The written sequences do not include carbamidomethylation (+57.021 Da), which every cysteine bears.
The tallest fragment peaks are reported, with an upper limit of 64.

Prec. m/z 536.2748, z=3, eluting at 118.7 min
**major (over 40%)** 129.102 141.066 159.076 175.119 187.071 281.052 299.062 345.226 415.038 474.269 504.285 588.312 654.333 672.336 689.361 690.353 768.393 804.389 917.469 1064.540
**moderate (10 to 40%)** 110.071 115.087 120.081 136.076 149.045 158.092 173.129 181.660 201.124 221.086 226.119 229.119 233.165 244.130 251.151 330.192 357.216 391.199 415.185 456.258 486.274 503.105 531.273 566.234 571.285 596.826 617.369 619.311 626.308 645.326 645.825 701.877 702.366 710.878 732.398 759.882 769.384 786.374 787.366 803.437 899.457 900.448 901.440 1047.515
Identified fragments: imm(F) 120.081; y1-NH3 158.092; a2 159.076; y1 175.119; b2 187.071; internal-DL-CO 201.124; internal-DL 229.119; internal-DK 244.130; y3 345.226; internal-LDK 357.216; internal-DKF 391.199; b4 415.185; y4-H2O 456.258; y4 474.269; internal-LDKF 504.285; y5-NH3 571.285; y5 588.312; y10 2+ 596.826; y11-H2O 2+ 645.326; y11-NH3 2+ 645.825; y11 2+ 654.333; b6-H2O 672.336; y6 689.361; b6 690.353; y12-H2O 2+ 701.877; y12-NH3 2+ 702.366; y12 2+ 710.878; y13-NH3 2+ 759.882; y13 2+ 768.393; y7-H2O 786.374; y7-NH3 787.366; b7 803.437; y7 804.389; y8-H2O 899.457; b8-H2O 900.448; b8-NH3 901.440; y8 917.469; y9-NH3 1047.515; y9 1064.540
Sequences that fit:
- ADLDKFLDTNEGLR (99%)
Calculated mass: 1605.7999 Da | Explained intensity: 70% | Protein match: ESX-3 secretion system protein EccA3 (eccA3, P9WPI3) | Residues the ladder does not order: G12-L13

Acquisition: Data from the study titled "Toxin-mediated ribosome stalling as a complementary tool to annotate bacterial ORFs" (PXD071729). Sample organism: Mycobacterium tuberculosis H37Rv. The study uses induction of the ribosome-stalling toxin VapC4 in Mycobacterium tuberculosis to find newly synthesized proteins and help annotate open reading frames. A vapC4 expression plasmid was induced (or not) with anhydrotetracycline in a parental strain and a vapBC4 deletion strain, and nascent proteins were labelled and enriched. The sample was digested using trypsin. The experiment used Orbitrap Eclipse as its mass spectrometer.